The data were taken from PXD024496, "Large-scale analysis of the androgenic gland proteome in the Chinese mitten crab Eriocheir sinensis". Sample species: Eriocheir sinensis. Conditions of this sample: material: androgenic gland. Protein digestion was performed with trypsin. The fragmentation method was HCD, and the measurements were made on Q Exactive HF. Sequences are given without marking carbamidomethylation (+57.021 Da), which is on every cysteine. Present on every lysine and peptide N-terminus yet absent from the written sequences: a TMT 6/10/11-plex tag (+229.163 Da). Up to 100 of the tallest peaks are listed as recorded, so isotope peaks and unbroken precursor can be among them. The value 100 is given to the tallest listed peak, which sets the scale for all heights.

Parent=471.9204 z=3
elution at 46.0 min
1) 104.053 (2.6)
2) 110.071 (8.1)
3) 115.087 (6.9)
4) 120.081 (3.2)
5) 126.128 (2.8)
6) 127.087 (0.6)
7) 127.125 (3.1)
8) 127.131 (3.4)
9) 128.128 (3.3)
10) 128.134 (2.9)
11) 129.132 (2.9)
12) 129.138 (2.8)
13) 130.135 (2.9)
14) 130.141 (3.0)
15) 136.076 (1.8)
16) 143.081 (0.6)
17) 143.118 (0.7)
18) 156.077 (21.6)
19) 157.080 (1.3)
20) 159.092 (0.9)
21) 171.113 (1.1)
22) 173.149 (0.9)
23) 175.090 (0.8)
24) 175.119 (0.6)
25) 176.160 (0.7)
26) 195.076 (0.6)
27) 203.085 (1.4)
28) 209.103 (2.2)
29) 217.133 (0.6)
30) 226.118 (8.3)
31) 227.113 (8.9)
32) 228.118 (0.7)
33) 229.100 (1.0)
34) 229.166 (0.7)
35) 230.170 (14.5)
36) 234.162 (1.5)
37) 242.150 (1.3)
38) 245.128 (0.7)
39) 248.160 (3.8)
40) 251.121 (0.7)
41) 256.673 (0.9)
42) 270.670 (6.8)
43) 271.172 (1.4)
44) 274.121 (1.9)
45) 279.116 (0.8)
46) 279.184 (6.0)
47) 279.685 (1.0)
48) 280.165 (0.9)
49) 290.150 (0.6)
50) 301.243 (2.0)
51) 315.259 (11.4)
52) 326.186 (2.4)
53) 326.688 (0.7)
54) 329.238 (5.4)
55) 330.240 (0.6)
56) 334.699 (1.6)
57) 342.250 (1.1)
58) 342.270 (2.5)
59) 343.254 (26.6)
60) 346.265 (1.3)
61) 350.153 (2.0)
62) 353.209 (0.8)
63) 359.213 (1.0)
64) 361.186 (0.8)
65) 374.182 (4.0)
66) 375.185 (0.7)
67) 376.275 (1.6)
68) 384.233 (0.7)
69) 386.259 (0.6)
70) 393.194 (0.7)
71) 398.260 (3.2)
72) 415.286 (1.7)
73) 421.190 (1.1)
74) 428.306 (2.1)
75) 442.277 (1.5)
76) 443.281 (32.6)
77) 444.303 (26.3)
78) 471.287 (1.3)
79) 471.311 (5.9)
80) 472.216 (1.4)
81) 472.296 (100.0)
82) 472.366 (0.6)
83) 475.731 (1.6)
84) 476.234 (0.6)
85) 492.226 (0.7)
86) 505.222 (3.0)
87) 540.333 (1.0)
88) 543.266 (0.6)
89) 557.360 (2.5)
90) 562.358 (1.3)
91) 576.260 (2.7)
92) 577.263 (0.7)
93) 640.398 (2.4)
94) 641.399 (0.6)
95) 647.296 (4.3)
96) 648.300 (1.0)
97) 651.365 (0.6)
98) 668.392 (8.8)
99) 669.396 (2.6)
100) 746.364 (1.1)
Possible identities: {"VNPQVAAMFAH": "very high"}
Calculated monoisotopic mass: 1412.7437 Da
Error: -3.1 ppm
Share of listed intensity explained: 40%
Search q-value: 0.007
Protein match: superoxide dismutase (MnSOD, I6LKW8)
Precursor neutral mass: 1412.739 Da
Peptide ends: one end was not made by the enzyme
Residues whose order the peaks leave open: none
Peak annotations: 104.05 immonium M, 110.07 immonium H, 120.08 immonium F, 126.13 reporter ion, 127.13 reporter ion, 127.13 reporter ion, 128.13 reporter ion, 128.13 reporter ion, 129.13 reporter ion, 129.14 reporter ion, 130.14 reporter ion, 130.14 reporter ion, 156.08 y1, 157.08 y1 M+1, 209.10 y2-H2O, 227.11 y2, 228.12 y2 M+1, 230.17 cleaved tag, 242.15 int VAA, 274.12 int AAM, 301.24 a1, 329.24 b1, 330.24 b1 M+1, 350.15 int AMF, 374.18 y3, 375.19 y3 M+1, 415.29 a2, 421.19 int AAMF, 443.28 b2, 505.22 y4, 540.33 b3, 543.27 y10^2, 576.26 y5, 577.26 y5 M+1, 640.40 a4, 641.40 a4 M+1, 647.30 y6, 648.30 y6 M+1, 651.37 b4-NH3, 668.39 b4, 669.40 b4 M+1, 746.36 y7